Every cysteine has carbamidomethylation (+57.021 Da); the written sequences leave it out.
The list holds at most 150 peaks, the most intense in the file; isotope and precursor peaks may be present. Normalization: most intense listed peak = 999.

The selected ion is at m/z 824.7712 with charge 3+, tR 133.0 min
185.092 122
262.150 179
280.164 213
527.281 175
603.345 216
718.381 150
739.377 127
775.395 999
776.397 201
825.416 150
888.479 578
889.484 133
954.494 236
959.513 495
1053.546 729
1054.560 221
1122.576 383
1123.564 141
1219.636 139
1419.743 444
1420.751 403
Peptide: IPVTAEQTNVPSIYAIGDVLESR
Confidence: 90%
Modifications: none; Calculated mass: 2471.2908 Da; Error: +0.4 ppm; Bond coverage: 9 of 22; Precursor neutral mass: 2471.292 Da
What each peak is: y2 = 262.150, y5 = 603.345, y6 = 718.381, y7 = 775.395, y8 = 888.479, y9 = 959.513, y10 = 1122.576, y13 = 1419.743, b9 = 954.494, b10 = 1053.546, b12-H2O = 1219.636, PS internal = 185.092, y7 isotope = 776.397, y8 isotope = 889.484, y13 isotope = 1420.751

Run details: Sample organism: Chlamydomonas reinhardtii. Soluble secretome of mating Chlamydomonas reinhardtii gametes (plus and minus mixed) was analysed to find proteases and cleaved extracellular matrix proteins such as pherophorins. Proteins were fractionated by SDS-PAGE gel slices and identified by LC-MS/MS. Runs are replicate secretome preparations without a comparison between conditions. Soluble mating secretome separated by SDS-PAGE, gel slices in-gel digested with trypsin; nanoUPLC C18 reversed-phase, 3-35% acetonitrile gradient, Orbitrap Fusion DDA; Mascot search. Conditions of this sample: material: soluble secretome of mating gametes; extract: SDS-PAGE gel slice, tryptic digest. The protease used was trypsin. Source instrument: Orbitrap Fusion.